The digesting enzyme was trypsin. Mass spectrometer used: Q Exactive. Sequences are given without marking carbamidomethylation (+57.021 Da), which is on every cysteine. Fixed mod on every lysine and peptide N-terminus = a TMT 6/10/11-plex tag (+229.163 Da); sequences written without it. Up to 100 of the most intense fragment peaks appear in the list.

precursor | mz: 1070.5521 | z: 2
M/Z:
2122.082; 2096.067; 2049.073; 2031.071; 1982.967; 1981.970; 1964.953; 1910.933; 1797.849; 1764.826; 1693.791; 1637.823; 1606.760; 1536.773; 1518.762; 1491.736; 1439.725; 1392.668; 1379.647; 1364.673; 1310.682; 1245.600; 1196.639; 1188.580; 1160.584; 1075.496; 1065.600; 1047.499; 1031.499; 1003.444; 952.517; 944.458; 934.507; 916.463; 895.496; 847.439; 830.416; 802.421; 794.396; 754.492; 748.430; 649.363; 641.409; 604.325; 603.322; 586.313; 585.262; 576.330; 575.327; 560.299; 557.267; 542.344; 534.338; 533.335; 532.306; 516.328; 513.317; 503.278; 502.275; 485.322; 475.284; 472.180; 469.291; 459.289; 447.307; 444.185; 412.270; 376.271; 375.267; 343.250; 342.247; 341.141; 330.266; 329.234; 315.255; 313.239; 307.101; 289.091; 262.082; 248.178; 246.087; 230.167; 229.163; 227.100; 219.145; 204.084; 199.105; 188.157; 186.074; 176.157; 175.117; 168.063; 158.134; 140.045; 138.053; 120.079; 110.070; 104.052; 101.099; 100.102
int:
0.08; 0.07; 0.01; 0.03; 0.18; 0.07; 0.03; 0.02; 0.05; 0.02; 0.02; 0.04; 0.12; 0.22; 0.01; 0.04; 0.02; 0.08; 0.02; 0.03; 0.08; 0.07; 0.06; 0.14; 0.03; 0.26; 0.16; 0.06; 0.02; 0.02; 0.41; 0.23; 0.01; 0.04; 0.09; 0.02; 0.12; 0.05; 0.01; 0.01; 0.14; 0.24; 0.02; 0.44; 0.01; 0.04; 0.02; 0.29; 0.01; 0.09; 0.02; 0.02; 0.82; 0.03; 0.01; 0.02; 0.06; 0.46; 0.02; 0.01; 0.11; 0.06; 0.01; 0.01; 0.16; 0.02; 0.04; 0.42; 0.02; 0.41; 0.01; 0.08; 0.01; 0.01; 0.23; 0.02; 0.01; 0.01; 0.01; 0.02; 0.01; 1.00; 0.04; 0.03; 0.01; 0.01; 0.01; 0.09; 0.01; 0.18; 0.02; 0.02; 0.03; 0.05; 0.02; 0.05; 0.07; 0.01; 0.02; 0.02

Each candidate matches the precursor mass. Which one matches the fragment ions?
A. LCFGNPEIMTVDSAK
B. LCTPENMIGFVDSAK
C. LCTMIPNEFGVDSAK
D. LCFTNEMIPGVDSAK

Choice B (LCTPENMIGFVDSAK).

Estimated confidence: 99%
Peak assignments:
104.052  M immonium
120.079  F immonium
199.105  int(TP)
227.100  int(PE)
230.167  intact tag
246.087  int(NM)
262.082  int(CT)
315.255  a1
341.141  int(PEN)
343.250  b1
376.271  y1
447.307  y2
472.180  int(PENM)
475.284  a2
503.278  b2
516.328  y3-H2O
534.338  y3
576.330  a3
585.262  int(PENMI)
586.313  b3-H2O
604.325  b3
649.363  y4
748.430  y5
802.421  a5
830.416  b5
895.496  y6
916.463  a6
934.507  y7-H2O
944.458  b6
952.517  y7
1047.499  a7
1065.600  y8
1075.496  b7
1160.584  a8
1188.580  b8
1196.639  y9
1245.600  b9
1310.682  y10
1364.673  a10
1392.668  b10
1439.725  y11
1491.736  b11
1518.762  y12-H2O
1536.773  y12
1606.760  b12
1637.823  y13
1693.791  b13
1764.826  b14
1797.849  y14